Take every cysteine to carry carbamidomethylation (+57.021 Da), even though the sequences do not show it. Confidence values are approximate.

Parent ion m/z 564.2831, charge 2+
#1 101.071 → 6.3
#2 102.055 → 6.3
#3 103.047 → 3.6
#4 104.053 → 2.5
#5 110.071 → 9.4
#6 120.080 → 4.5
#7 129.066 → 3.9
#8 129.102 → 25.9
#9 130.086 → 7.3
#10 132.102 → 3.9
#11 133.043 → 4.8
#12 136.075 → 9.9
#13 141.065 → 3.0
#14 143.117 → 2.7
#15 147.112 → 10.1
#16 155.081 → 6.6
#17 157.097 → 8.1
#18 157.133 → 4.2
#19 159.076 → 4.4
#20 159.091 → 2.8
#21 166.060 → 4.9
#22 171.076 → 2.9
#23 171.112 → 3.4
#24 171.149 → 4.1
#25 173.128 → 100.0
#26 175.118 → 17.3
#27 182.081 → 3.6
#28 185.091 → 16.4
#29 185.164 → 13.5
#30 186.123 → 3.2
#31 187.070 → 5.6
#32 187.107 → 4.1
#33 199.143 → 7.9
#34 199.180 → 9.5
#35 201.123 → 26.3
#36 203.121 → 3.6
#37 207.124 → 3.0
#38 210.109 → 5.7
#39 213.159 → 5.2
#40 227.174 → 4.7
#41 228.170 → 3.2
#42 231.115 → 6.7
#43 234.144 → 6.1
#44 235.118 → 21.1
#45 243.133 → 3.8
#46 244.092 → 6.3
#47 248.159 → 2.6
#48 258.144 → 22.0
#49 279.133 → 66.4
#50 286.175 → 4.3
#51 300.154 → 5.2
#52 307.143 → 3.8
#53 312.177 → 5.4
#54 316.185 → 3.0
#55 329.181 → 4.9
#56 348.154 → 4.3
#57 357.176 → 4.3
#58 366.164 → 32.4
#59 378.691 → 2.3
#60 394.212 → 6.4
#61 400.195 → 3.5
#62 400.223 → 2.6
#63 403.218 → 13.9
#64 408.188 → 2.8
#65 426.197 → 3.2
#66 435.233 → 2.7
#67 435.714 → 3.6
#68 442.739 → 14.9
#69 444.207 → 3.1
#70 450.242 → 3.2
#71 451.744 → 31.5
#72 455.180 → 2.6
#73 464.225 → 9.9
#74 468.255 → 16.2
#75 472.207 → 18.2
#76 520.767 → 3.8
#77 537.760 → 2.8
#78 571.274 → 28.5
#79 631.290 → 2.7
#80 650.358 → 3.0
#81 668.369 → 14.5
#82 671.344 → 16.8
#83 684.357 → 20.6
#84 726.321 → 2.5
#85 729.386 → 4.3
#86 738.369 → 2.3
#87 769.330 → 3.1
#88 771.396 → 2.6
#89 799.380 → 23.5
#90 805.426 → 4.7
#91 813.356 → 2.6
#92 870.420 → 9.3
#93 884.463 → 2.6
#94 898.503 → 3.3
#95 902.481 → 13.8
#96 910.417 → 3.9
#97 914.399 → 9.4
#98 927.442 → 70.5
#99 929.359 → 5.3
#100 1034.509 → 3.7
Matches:
- SLGADIVCHR - 0.99
Formula: C46H78N16O15S | Theoretical neutral mass: 1126.5553 Da | Cleavages seen: 9 of 9
Fragment annotation:
* 110.071 = imm H
* 133.043 = imm C(cam)
* 173.128 = a2
* 175.118 = y1
* 201.123 = b2
* 244.092 = internal GAD
* 258.144 = b3
* 300.154 = internal ADI
* 312.177 = y2
* 329.181 = b4
* 357.176 = internal LGAD
* 400.195 = y6(2+)
* 426.197 = b5-18
* 435.714 = y7(2+)
* 444.207 = b5
* 455.180 = y3-17
* 464.225 = y8(2+)
* 472.207 = y3
* 520.767 = y9(2+)
* 571.274 = y4
* 684.357 = y5
* 799.380 = y6
* 870.420 = y7
* 910.417 = y8-17
* 927.442 = y8

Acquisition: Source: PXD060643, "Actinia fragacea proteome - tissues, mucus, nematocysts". Material from Actinia fragacea was analysed. Experimental condition: extract: SDT buffer protein extract, trypsin digest. The protease here was trypsin. Instrument = Q Exactive HF; fragmentation = HCD.